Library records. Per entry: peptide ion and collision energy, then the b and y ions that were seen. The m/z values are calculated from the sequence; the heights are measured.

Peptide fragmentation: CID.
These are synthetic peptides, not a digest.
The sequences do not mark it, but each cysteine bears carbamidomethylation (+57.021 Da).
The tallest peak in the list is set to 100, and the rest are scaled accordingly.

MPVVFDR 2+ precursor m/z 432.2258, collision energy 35
175.119	8	y1+
229.101	7	b2+
268.645	1	y4++
290.146	2	y2+
318.179	5	y5++
328.169	28	b3+
366.706	100	y6++
427.237	1	b4+
437.214	15	y3+
536.283	39	y4+
574.306	1	b5+
635.351	43	y5+
689.333	6	b6+
732.404	56	y6+

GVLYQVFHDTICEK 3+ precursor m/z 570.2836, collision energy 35
270.181	5	b3+
275.139	1	y4++
276.155	1	y2+
325.663	1	y5++
383.176	1	y6++
433.245	2	b4+
436.186	2	y3+
451.705	4	y7++
472.753	1	b8++
525.240	5	y8++
530.267	1	b9++
549.270	2	y4+
561.303	3	b5+
580.790	1	b10++
637.332	1	b11++
638.803	7	y10++
650.318	1	y5+
660.372	1	b6+
717.348	1	b12++
720.335	49	y11++
765.345	1	y6+
776.877	100	y12++
781.869	1	b13++
807.440	1	b7+
826.411	1	y13++
902.404	1	y7+
944.499	1	b8+
1049.472	1	y8+
1148.541	1	y9+
1160.573	1	b10+

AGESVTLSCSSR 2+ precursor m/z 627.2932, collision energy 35
258.108	5	b3+
262.151	3	y2+
345.140	3	b4+
349.183	7	y3+
355.169	1	y6++
405.692	1	y7++
444.209	13	b5+
455.227	1	y8++
498.743	1	y9++
509.214	24	y4+
545.257	8	b6+
563.264	2	y10++
591.775	2	y11++
596.246	71	y5+
658.341	12	b7+
709.330	31	y6+
745.373	7	b8+
810.377	100	y7+
905.403	3	b9+
909.446	10	y8+
992.435	2	b10+
996.478	11	y9+
1079.467	2	b11+
1125.521	1	y10+
1182.542	1	y11+

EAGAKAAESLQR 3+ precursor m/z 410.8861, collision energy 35
152.092	1	y2++
175.119	11	y1+
201.087	9	b2+
208.634	11	y3++
229.124	1	b5++
252.150	62	y4++
258.108	1	b3+
264.642	4	b6++
300.161	1	b7++
303.178	100	y2+
316.672	15	y5++
329.146	1	b4+
352.190	4	y6++
364.682	1	b8++
387.709	3	y7++
416.262	33	y3+
451.756	16	y8++
464.740	1	b10++
487.275	5	y9++
503.294	87	y4+
515.786	25	y10++
528.278	4	b6+
551.304	2	y11++
599.315	1	b7+
632.336	13	y5+
703.373	1	y6+
728.357	1	b8+
774.410	1	y7+
815.389	1	b9+
928.473	1	b10+

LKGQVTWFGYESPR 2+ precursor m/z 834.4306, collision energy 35
242.186	3	b2+
272.172	4	y2+
299.208	3	b3+
359.204	13	y3+
407.235	1	b7++
427.266	3	b4+
428.203	2	y7++
488.246	10	y4+
509.279	7	b9++
521.243	1	y8++
526.335	13	b5+
571.767	1	y9++
627.382	11	b6+
651.310	14	y5+
655.332	1	b11++
685.330	8	y11++
698.848	2	b12++
708.331	51	y6+
713.841	2	y12++
747.375	3	b13++
777.889	34	y13++
813.462	27	b7+
855.400	58	y7+
960.530	18	b8+
1017.552	4	b9+
1041.479	53	y8+
1142.526	100	y9+
1180.615	6	b10+
1241.595	34	y10+
1309.658	15	b11+
1369.654	7	y11+
1396.690	6	b12+
1426.675	64	y12+
1493.742	1	b13+

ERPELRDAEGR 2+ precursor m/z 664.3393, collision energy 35
232.140	26	y2+
274.127	1	y5++
286.151	12	b2+
313.169	1	b5++
352.178	1	y6++
361.183	1	y3+
383.204	2	b3+
391.219	1	b6++
432.220	63	y4+
448.733	5	b7++
473.241	1	y8++
484.251	3	b8++
512.246	26	b4+
521.767	18	y9++
547.247	23	y5+
548.773	7	b9++
577.283	65	b10++
599.818	100	y10++
625.330	22	b5+
703.348	1	y6+
781.432	13	b6+
816.432	17	y7+
896.458	41	b7+
945.475	1	y8+
967.496	5	b8+
1042.528	24	y9+
1096.538	20	b9+
1153.560	12	b10+
1198.629	1	y10+

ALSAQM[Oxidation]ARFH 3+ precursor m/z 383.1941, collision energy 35
156.077	1	y1+
185.128	10	b2+
230.127	1	y3++
265.645	1	y4++
272.160	1	b3+
303.145	1	y2+
339.163	1	y5++
343.198	1	b4+
403.192	2	y6++
423.219	1	b8++
438.711	3	y7++
459.246	1	y3+
471.256	1	b5+
482.227	100	y8++
530.283	1	y4+
538.769	1	y9++
618.292	1	b6+
677.319	1	y5+
689.329	1	b7+
805.377	1	y6+

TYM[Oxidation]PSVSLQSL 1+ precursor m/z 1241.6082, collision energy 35
347.193	1	y3+
412.154	3	b3+
460.277	1	y4+
509.206	1	b4+
547.309	2	y5+
596.238	1	b5+
646.377	4	y6+
695.307	26	b6+
733.409	1	y7+
782.339	8	b7+
830.462	100	y8+
895.423	21	b8+
977.497	38	y9+
1023.482	39	b9+
1110.514	34	b10+
1140.561	1	y10+

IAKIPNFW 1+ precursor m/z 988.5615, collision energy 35
313.223	2	b3+
352.166	6	y2+
426.307	16	b4+
466.208	1	y3+
523.360	1	b5+
563.261	100	y4+
637.403	2	b6+
676.345	15	y5+
784.472	29	b7+
804.440	15	y6+
875.477	3	y7+

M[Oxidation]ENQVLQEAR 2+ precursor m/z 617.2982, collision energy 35
175.119	3	y1+
246.156	29	y2+
277.085	18	b2+
358.208	6	y6++
375.199	59	y3+
391.128	17	b3+
422.238	2	y7++
479.259	11	y8++
503.257	100	y4+
519.187	38	b4+
543.781	3	y9++
616.341	1	y5+
618.255	1	b5+
715.410	61	y6+
731.339	34	b6+
843.468	37	y7+
859.398	23	b7+
957.511	50	y8+
988.440	12	b8+
1059.478	15	b9+
1086.554	6	y9+

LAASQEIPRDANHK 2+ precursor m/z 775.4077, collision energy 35
256.166	2	b3+
284.172	3	y2+
343.198	3	b4+
398.215	4	y3+
419.220	1	y7++
469.252	24	y4+
471.256	4	b5+
475.762	2	y8++
540.283	1	y9++
541.285	1	b10++
584.279	9	y5+
600.299	17	b6+
604.313	3	y10++
633.826	2	b12++
647.829	11	y11++
683.347	25	y12++
702.355	75	b13++
713.383	22	b7+
718.866	8	y13++
740.380	6	y6+
810.436	1	b8+
837.433	100	y7+
950.517	25	y8+
966.537	6	b9+
1079.559	14	y9+
1081.564	67	b10+
1152.601	15	b11+
1207.618	4	y10+
1266.644	39	b12+
1294.650	3	y11+
1365.687	1	y12+
1403.703	11	b13+
1436.724	1	y13+

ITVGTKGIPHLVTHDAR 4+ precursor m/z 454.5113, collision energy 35
175.119	3	y1+
181.095	1	y3++
200.435	1	y5+++
215.139	27	b2+
233.458	1	y6+++
246.156	47	y2+
249.625	4	y4++
271.152	1	y7+++
300.148	4	y5++
300.689	4	b6++
314.207	2	b3+
316.839	2	y8+++
329.200	2	b7++
335.534	1	b10+++
349.683	53	y6++
361.183	11	y3+
371.229	2	b4+
373.229	4	b11+++
385.742	2	b8++
406.225	18	y7++
406.252	18	b12+++
448.590	1	y12+++
472.277	1	b5+
474.754	9	y8++
482.272	10	y13+++
485.621	9	b14+++
498.242	5	y4+
501.279	100	y14+++
502.798	15	b10++
523.963	51	b15+++
547.642	4	b16+++
559.340	7	b11++
599.290	19	y5+
600.372	8	b6+
608.333	16	y11++
608.874	16	b12++
657.393	4	b7+
659.398	3	b13++
672.381	2	y12++
698.358	14	y6+
751.415	8	y14++
770.477	9	b8+
785.441	1	b15++
811.442	7	y7+
851.473	1	y16++
867.530	1	b9+
948.501	1	y8+
1004.589	1	b10+
1045.554	1	y9+
1117.673	1	b11+
1215.659	1	y11+